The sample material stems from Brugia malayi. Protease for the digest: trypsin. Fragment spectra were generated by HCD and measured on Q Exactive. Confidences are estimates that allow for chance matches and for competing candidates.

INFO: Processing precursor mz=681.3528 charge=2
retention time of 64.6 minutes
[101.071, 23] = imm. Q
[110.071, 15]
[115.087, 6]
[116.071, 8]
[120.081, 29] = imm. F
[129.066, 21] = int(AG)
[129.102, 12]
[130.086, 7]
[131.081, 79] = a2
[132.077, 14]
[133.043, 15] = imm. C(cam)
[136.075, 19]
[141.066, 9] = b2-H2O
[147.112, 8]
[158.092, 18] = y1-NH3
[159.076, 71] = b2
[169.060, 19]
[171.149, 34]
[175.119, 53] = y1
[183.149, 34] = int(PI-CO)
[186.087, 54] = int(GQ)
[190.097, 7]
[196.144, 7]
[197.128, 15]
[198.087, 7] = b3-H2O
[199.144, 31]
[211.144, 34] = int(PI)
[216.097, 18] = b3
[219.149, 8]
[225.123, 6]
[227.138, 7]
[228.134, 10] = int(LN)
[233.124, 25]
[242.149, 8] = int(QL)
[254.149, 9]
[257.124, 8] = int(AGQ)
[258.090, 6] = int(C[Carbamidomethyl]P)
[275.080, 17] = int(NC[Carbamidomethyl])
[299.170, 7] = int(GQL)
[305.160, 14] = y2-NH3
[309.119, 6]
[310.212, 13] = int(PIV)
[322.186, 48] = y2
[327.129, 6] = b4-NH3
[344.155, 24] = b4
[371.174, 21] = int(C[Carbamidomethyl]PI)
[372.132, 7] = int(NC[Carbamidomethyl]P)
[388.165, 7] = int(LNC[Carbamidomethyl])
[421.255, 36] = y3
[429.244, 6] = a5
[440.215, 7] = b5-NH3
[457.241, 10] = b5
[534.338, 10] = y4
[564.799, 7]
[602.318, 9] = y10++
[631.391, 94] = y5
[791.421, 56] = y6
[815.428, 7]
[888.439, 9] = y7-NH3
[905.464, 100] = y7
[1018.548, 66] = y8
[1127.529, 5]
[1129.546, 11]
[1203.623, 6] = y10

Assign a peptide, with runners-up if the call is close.
SAGQLNC[Carbamidomethyl]PIVFR
Estimated probability: 0.99

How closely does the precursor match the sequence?
-0.8 ppm, based on a calculated m/z of 681.3534.

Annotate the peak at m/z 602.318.
The signal at m/z 602.318 corresponds to y10++, namely the last 10 residues (GQLNCPIVFR), charge 2+.